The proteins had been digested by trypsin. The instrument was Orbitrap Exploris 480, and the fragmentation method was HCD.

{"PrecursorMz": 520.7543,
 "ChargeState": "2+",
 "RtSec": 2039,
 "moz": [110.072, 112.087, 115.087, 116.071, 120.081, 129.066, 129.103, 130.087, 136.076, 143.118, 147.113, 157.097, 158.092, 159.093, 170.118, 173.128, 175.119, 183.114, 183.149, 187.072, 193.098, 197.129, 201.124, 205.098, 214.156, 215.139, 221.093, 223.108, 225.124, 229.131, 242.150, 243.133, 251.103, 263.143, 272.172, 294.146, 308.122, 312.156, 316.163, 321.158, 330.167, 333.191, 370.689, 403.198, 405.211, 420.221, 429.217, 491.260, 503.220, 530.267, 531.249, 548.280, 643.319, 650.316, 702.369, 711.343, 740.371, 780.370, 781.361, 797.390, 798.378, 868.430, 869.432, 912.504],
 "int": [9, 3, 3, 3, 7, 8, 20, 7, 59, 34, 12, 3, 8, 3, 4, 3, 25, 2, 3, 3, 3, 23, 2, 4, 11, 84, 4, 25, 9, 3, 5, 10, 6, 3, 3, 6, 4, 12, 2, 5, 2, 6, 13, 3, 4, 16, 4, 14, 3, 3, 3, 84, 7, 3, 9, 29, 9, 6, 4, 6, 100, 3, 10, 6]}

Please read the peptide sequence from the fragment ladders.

The precursor's neutral mass is 1039.494 Da, given m/z 520.7543 and charge 2+.

Here is the y series, read from the C-terminus and starting from water plus a proton (19.018):
y1 175.119: +156.101 = R
y3 333.191: +158.072 = a mass that would fit A + S, or G + T
y4 420.221: +87.030 = S
y5 491.260: +71.039 = A
y6 548.280: +57.020 = G
y7 711.343: +163.063 = Y
y8 798.378: +87.035 = S
Delta mass, final y ion to intact peptide (MH+): 242.12 = a mass that would fit E + L/I, or K + N

The b ions, taken from the N-terminus, build up from a proton (1.007):
b2 243.133: +242.126 = a mass that would fit E + L/I, or K + N
b3 330.167: +87.034 = S

Reading, N- to C-terminus: (242.126 Da)SYGAS(158.072 Da)R (unresolved stretches are given as masses).

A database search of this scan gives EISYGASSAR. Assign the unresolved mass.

The gap of 242.126 is EI, calculated 242.127.
The gap of 158.072 is SA, calculated 158.069.
The whole peptide comes to 1039.493 Da, against 1039.494 measured.

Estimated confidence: 99%
Annotated peaks:
  112.09 immonium R-NH3
  129.07 int(GA)
  136.08 immonium Y
  158.09 y1-NH3
  173.13 int(IS-CO)
  175.12 y1
  183.11 int(IS-H2O)
  193.10 int(YG-CO)
  201.12 int(IS)
  215.14 a2
  221.09 int(YG)
  223.11 int(SY-CO)
  225.12 b2-H2O
  229.13 y2-NH3
  243.13 b2
  251.10 int(SY)
  308.12 int(SYG)
  312.16 b3-H2O
  316.16 y3-NH3
  330.17 b3
  333.19 y3
  403.20 y4-NH3
  420.22 y4
  491.26 y5
  530.27 y6-H2O
  531.25 y6-NH3
  548.28 y6
  711.34 y7
  780.37 y8-H2O
  798.38 y8